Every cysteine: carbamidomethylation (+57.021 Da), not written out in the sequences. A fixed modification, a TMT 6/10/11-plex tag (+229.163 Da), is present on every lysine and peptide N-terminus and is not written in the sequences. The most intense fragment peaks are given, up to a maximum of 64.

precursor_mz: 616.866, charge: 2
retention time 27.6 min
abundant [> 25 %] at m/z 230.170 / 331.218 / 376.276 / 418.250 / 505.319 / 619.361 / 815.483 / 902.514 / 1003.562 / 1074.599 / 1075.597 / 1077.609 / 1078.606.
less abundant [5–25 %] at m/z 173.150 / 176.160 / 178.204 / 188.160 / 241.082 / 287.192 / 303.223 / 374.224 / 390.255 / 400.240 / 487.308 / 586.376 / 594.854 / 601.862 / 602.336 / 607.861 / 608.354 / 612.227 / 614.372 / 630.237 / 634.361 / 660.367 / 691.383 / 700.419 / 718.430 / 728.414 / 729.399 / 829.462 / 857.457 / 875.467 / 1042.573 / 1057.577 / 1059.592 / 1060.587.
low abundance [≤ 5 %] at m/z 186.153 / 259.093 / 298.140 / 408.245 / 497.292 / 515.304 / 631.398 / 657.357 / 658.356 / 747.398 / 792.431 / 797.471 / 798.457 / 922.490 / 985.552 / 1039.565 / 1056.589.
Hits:
* TSPVNEK (99%)
Mods: only the fixed ones | Molecular formula: C48[13C]8H95N11[15N]2O17 | Calculated monoisotopic mass: 1231.7178 Da | Explained intensity: 54% | Bonds covered: 6 of 6 | Taxon: Mus musculus | Neutral mass: 1231.717 Da | Order not shown by the fragments: none
Annotated peaks: y1 (376.276), y2 (505.319), y3 (619.361), y4 (718.430), y5 (815.483), y5^2+ (408.245), y6 (902.514), b1 (331.218), b2 (418.250), b3 (515.304), b4 (614.372), b5 (728.414), b6 (857.457), y3-17 (602.336), y4-18 (700.419), y5-18 (797.471), y5-17 (798.457), b2-18 (400.240), b3-18 (497.292), a1 (303.223), a2 (390.255), a3 (487.308), a4 (586.376), a6 (829.462), precursor-18^2+ (607.861), precursor-17^2+ (608.354), tag ion (230.170)

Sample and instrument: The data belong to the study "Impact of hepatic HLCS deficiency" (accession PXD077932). Sampled organism(s): Mus musculus. Experimental condition: run type: fraction series; material: liver; genotype: Hlcs floxed; time: 24 h fasted; tmt mix: eGFP-injected control and iCre-injected Hlcs liver knockout; fraction: 14. Protease: trypsin. Which instrument and fragmentation? Orbitrap Fusion Lumos and HCD.